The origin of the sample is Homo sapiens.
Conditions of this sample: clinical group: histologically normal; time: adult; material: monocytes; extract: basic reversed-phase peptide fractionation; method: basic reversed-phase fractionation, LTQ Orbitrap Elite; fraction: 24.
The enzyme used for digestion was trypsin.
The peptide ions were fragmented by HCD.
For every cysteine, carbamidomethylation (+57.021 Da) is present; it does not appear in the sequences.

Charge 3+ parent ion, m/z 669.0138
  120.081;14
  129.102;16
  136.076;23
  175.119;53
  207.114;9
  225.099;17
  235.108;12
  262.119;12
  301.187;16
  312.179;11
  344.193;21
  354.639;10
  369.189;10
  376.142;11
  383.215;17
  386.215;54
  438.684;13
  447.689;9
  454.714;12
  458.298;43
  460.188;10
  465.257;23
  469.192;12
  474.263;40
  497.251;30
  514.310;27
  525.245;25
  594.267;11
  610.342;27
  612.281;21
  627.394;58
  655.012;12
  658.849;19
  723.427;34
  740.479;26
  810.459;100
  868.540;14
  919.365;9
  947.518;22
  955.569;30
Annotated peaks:
y5 627.39
y3 386.22
y1 175.12
y8 955.57
y4 514.31
y6 740.48
y7 868.54
b9++ 469.19
b7++ 376.14
b9-H2O++ 460.19
y3-NH3 369.19
b9-H2O 919.37
Assignment: [Carbamyl]-HSSHGSDVSLSQILKPNR, 99%
Molecular formula: C83H137N29O29 | Calculated mass: 2004.0137 Da | Cleavages seen: 9 of 17 | Source protein: A-kinase anchor protein 13 (AKAP13, Q12802) | Residues: 1484-1501 | Residues whose order the peaks leave open: H1-D7, V8-S9, P16-N17